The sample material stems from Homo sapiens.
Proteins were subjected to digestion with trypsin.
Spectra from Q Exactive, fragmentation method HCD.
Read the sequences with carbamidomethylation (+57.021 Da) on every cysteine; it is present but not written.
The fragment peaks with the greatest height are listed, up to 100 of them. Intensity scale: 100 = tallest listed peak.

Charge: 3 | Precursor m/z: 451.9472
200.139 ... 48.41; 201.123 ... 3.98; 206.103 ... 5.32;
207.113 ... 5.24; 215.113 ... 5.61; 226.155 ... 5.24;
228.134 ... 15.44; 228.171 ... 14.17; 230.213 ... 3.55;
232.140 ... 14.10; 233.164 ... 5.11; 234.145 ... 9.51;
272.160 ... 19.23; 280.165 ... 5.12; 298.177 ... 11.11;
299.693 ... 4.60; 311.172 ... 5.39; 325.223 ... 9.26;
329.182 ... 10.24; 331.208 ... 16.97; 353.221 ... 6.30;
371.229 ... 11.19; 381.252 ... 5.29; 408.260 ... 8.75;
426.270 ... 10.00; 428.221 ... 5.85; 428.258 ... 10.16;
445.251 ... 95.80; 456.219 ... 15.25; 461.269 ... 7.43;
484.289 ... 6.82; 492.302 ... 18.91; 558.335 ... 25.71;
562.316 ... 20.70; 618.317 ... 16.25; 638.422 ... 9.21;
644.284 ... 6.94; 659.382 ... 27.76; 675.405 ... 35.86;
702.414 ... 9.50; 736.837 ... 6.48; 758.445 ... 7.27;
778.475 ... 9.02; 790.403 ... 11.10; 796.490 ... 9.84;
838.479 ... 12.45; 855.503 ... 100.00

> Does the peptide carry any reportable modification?
No.

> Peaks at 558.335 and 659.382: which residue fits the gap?
Observed difference: 101.047. Matching residue: threonine (T). Residue mass: 101.048.

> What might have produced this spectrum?
SALVKPVTINVGR
How sure: 99%

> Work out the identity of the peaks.
y2 = 232.140, y3 = 331.208, y4 = 445.251, y5 = 558.335, y6 = 659.382, y7 = 758.445, y8 = 855.503, y8^2 = 428.258, y9^2 = 492.302, b3 = 272.160, b4 = 371.229, b8 = 796.490, y2-NH3 = 215.113, y4-NH3 = 428.221, y8-NH3 = 838.479, b4-H2O = 353.221, b8-H2O = 778.475, internal-IN-CO = 200.139, internal-VT = 201.123, internal-KP = 226.155, internal-IN = 228.134, internal-VK = 228.171, internal-PVT-H2O = 280.165, internal-PVT = 298.177, internal-TIN-H2O = 311.172, internal-VKP = 325.223, internal-TIN = 329.182, internal-KPVT = 426.270

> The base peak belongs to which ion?
m/z 855.503 is assigned as y8, that is, the last 8 residues (PVTINVGR), charge 1+.